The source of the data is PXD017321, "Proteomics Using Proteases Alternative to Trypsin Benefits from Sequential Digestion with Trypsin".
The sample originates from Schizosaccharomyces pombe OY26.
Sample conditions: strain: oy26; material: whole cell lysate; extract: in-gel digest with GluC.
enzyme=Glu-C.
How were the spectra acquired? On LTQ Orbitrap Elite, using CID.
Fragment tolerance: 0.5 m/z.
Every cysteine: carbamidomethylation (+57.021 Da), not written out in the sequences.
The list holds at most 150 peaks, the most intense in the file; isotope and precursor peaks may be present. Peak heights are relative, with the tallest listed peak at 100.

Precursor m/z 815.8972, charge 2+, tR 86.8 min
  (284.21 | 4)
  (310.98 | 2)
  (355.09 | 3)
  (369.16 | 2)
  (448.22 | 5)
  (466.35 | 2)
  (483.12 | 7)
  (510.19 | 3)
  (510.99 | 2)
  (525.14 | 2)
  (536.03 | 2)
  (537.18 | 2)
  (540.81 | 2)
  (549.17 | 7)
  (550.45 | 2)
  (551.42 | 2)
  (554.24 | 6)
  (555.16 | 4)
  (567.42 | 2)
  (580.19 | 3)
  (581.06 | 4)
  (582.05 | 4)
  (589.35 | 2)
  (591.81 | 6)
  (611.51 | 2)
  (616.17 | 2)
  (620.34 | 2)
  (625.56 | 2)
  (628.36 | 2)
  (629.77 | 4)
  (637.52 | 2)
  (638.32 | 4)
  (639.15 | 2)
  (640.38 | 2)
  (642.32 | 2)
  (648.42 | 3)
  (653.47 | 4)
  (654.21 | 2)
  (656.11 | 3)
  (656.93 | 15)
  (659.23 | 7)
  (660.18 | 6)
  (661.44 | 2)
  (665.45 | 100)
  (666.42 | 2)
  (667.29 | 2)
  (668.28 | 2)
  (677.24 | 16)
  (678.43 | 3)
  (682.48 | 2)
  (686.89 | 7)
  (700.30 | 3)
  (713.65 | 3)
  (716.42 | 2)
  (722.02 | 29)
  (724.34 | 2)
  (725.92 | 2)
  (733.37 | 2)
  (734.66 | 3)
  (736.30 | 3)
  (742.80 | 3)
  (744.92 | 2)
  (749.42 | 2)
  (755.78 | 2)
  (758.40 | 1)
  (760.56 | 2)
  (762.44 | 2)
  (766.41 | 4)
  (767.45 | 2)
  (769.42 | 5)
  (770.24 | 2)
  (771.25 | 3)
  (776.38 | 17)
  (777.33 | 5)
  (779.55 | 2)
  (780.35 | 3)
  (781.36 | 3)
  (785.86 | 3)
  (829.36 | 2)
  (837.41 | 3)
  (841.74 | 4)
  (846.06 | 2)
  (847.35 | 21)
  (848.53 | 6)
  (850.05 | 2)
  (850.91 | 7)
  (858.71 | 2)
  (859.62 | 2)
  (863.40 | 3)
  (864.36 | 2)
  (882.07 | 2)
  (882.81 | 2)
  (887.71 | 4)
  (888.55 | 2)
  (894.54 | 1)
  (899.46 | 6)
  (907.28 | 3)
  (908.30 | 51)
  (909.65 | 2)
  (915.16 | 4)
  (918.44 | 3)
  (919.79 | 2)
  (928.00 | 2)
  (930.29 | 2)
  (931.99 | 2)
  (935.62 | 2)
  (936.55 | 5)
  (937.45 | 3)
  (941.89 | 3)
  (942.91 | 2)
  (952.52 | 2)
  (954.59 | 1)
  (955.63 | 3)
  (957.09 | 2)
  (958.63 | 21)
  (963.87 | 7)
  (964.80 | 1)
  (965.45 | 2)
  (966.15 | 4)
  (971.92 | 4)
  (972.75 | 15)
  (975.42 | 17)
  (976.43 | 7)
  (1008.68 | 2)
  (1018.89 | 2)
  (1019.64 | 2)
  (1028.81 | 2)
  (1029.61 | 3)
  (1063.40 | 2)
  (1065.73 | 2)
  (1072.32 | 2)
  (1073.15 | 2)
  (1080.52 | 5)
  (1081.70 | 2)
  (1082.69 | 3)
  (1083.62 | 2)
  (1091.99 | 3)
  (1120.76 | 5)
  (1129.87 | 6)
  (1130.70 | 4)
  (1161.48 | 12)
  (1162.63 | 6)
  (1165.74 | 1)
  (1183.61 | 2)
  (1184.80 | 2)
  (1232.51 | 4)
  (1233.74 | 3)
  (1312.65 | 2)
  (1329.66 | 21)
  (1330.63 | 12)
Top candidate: STLPAWQAVQTHYE
Confidence: near certain
PTMs: none
Molecular formula: C74H107N19O23
Calculated monoisotopic mass: 1629.7787 Da
Bond coverage: 10 of 13
Protein match: Glucose-6-phosphate isomerase (pgi1, P78917)
Peptide ends: one end was not made by the enzyme
Order not fixed by the main ion series: S1-T2, H12-E14
Peak labels:
- 284.21: b3-18
- 448.22: y3
- 549.17: y4
- 638.32: b6-18
- 639.15: b6-18 isotope
- 659.23: y5-18
- 665.45: y11^2+
- 677.24: y5
- 678.43: y5 isotope
- 722.02: y12^2+
- 766.41: b7-18
- 767.45: b7-18 isotope
- 776.38: y6
- 777.33: y6 isotope
- 837.41: b8-18
- 847.35: y7
- 848.53: y7 isotope
- 936.55: b9-18
- 975.42: y8
- 976.43: y8 isotope
- 1161.48: y9
- 1162.63: y9 isotope
- 1183.61: b11
- 1184.80: b11 isotope
- 1232.51: y10
- 1329.66: y11
- 1330.63: y11 isotope